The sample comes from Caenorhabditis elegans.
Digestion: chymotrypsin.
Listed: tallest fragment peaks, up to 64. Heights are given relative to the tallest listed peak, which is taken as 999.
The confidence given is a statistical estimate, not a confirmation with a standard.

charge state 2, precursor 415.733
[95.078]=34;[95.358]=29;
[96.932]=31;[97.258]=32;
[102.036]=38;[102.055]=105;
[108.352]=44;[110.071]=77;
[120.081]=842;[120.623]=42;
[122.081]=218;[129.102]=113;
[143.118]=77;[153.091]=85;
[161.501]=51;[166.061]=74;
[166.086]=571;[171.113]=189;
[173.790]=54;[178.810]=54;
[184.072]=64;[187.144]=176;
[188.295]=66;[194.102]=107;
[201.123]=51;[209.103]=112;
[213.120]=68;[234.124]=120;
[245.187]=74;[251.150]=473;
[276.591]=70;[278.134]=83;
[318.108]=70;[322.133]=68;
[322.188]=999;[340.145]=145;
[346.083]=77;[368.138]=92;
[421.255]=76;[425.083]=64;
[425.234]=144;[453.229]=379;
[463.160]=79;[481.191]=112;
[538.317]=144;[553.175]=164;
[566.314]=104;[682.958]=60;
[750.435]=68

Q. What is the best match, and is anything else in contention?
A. LHAMIVF, probability 0.98

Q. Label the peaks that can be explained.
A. b3 322.188, immonium F 120.081, y1 166.086, b2 251.150, b4 453.229, int HAM 340.145, a5 538.317, a4 425.234, int HA 209.103, b5 566.314, immonium H 110.071

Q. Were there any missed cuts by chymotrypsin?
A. 1 missed, following L1.

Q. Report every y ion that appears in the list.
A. y1.

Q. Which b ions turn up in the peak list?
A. b2, b3, b4 and b5.

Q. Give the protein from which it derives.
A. Nucleolar complex protein 2 homolog (pro-2, O17580), residues 255 to 261.